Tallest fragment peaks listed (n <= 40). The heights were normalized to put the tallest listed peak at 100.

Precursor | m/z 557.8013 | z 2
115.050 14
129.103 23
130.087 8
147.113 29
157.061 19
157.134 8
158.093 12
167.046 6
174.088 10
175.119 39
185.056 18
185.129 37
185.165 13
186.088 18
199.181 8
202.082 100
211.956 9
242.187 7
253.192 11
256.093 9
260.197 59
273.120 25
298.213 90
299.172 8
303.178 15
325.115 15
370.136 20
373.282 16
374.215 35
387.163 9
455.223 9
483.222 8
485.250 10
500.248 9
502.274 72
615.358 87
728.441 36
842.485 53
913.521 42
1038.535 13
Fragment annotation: 202.082 is b2; 615.358 is y5; 502.274 is y4; 842.485 is y7; 913.521 is y8; 175.119 is y1; 728.441 is y6; 374.215 is y3; 273.120 is b3; 370.136 is b4-17; 186.088 is internal NA; 185.056 is b2-17; 303.178 is y2; 158.093 is y1-17; 485.250 is y4-17; 174.088 is a2; 500.248 is b5; 387.163 is b4; 256.093 is b3-17; 483.222 is b5-17; 299.172 is internal ANL
Suggested sequence: SNANLLQAQR (confident, 99%)
Mods: none | Chemical formula: C45H79N17O16 | Calculated mass: 1113.5891 Da | Mass error: -0.9 ppm | Bond coverage: 8 of 9 | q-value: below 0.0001

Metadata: Organism of origin: Bacillus subtilis subsp. subtilis str. 168. Recorded for this sample: strain: 168. Digestion: trypsin. The instrument in this experiment was Q Exactive.